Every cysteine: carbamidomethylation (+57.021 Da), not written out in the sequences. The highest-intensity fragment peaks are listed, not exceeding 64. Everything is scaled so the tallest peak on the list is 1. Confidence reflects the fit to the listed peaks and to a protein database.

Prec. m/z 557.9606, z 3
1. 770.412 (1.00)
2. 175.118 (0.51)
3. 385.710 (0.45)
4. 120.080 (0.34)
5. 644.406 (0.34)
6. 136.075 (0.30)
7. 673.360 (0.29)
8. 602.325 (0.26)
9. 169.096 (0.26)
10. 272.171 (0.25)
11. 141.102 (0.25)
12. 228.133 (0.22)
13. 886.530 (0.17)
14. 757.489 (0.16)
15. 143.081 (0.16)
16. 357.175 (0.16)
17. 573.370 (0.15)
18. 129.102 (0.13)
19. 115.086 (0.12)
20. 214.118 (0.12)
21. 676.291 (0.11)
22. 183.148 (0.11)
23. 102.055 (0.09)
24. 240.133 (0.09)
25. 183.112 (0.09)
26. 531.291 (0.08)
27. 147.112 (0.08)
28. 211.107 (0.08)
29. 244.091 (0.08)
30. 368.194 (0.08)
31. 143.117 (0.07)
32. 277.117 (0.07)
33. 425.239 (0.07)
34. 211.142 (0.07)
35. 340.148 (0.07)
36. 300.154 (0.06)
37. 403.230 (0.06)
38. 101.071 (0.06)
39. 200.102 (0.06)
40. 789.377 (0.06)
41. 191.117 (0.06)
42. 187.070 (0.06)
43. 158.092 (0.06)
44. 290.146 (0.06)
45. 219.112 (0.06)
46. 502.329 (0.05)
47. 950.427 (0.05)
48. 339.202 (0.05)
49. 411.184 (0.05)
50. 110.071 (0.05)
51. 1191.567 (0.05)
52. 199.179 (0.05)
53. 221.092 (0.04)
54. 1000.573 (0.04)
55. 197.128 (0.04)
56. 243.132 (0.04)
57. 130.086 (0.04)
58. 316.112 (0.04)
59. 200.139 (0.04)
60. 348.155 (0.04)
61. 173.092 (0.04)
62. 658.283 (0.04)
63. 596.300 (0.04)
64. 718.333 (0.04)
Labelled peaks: 175.118: y1 +R, 290.146: y2 +D, 403.230: y3 +I, 531.291: y4 +Q, 602.325: y5 +A, 673.360: y6 +A, 770.412: y7 +P, 385.710: y7(2+), 143.081: b2 +AA, 214.118: b3 +A, 676.291: b7, 789.377: b8 +L, 158.092: y1-NH3, 658.283: b7-H2O, 115.086: a2, 141.102: internal PA-CO, 169.096: internal PA, 183.148: internal IP-CO, 187.070: internal EG, 191.117: internal AF-CO, 200.102: internal AQ, 211.142: internal IP, 219.112: internal AF, 240.133: internal PAA, 243.132: internal EL, 277.117: internal FE, 300.154: internal GEL, 316.112: internal EGE, 348.155: internal AFE, 357.175: internal QID, 368.194: internal PAAQ, 596.300: internal PAAQID, 101.071: immonium Q, 102.055: immonium E, 120.080: immonium F
Peptide candidates:
1. AAAFEGELIPAAQIDR (near certain)
Modifications: none | Calculated mass: 1670.8628 Da | Precursor mass error: -1.7 ppm | Explained intensity: 65% | Backbone bonds with an ion: 11 of 15 | Observed mass: 1670.860 Da | Residues the ladder does not order: F4-E7

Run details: Enzyme used for proteolysis: trypsin. Measured on Q Exactive HF (HCD).